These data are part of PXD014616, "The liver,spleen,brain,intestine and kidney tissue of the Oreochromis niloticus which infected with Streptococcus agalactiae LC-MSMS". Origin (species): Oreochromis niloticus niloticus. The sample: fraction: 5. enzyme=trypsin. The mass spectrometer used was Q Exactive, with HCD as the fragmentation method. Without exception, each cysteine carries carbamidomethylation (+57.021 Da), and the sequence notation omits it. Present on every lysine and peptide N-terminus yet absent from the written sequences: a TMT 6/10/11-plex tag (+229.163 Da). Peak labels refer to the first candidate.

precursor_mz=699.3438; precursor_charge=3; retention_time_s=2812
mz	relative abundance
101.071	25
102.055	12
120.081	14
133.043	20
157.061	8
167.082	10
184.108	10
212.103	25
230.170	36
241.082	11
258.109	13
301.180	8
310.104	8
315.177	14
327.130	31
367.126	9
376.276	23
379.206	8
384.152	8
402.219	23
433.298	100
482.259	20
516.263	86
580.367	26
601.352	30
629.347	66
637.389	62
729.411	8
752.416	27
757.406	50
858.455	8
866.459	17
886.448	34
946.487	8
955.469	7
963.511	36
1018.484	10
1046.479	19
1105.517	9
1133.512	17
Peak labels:
m/z 376.276: y1
m/z 433.298: y2
m/z 580.367: y3
m/z 637.389: y4
m/z 752.416: y5
m/z 866.459: y6
m/z 963.511: y7
m/z 482.259: y7^2
m/z 402.219: b2
m/z 516.263: b3
m/z 629.347: b4
m/z 757.406: b5
m/z 886.448: b6
m/z 1046.479: b7
m/z 1133.512: b8
m/z 946.487: y7-17
m/z 601.352: a4
m/z 729.411: a5
m/z 858.455: a6
m/z 1018.484: a7
m/z 1105.517: a8
m/z 184.108: internal PN-28
m/z 212.103: internal PN
m/z 258.109: internal QE
m/z 327.130: internal PND
m/z 384.152: internal PNDG
m/z 101.071: immonium Q
m/z 102.055: immonium E
m/z 120.081: immonium F
m/z 133.043: immonium C(cam)
m/z 230.170: whole tag
Best match: GDNIQECSPNDGFGK (75%)